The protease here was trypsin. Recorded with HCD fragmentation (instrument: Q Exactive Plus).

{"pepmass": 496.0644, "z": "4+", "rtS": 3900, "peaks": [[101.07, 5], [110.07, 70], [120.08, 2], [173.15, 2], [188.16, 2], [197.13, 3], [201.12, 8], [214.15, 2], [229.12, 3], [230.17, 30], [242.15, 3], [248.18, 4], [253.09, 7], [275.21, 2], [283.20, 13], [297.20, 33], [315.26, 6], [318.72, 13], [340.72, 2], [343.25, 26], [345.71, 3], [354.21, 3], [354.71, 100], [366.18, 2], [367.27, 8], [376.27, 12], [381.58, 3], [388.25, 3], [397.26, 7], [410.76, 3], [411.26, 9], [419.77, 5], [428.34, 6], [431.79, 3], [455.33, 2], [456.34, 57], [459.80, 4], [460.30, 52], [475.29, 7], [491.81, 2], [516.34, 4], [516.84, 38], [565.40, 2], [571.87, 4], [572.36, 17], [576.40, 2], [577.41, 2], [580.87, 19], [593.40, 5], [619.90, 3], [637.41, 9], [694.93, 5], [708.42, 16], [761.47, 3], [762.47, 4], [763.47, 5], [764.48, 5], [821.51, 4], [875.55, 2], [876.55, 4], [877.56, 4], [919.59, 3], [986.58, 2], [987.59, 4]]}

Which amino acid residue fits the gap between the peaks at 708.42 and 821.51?
The spacing of 113.09 matches leucine or isoleucine (L/I), whose residue mass is 113.08.

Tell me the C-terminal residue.
K, lysine.

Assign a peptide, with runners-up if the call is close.
1. (tmt)-LLHDLQIGEK(tmt)K(tmt), 99%

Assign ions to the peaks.
y_1 +K(tmt) at 376.27 | y_2++ +K(tmt) at 367.27 | y_3++ +E at 431.79 | y_4 +G at 919.59 | y_4++ at 460.30 | y_5++ +I at 516.84 | y_6++ +Q at 580.87 | y_7++ +L at 637.41 | y_8++ +D at 694.93 | b_1 +(tmt)-L at 343.25 | b_2 +L at 456.34 | b_3 +H at 593.40 | b_3++ at 297.20 | b_4 +D at 708.42 | b_4++ at 354.71 | b_5 +L at 821.51 | b_5++ at 411.26 | b_6++ +Q at 475.29 | y_6-H2O++ at 571.87 | y_6-NH3++ at 572.36 | b_4-H2O++ at 345.71 | a_1 at 315.26 | a_2 at 428.34 | a_3 at 565.40 | prec-NH3++++ at 491.81 | internal DL-CO at 201.12 | internal LQ-CO at 214.15 | internal DL at 229.12 | internal LQ at 242.15 | internal HD at 253.09 | internal LHD at 366.18 | Imm-Q at 101.07 | Imm-H at 110.07 | intact tag at 230.17

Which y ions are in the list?
y1, y2, y3, y4, y5, y6, y7 and y8.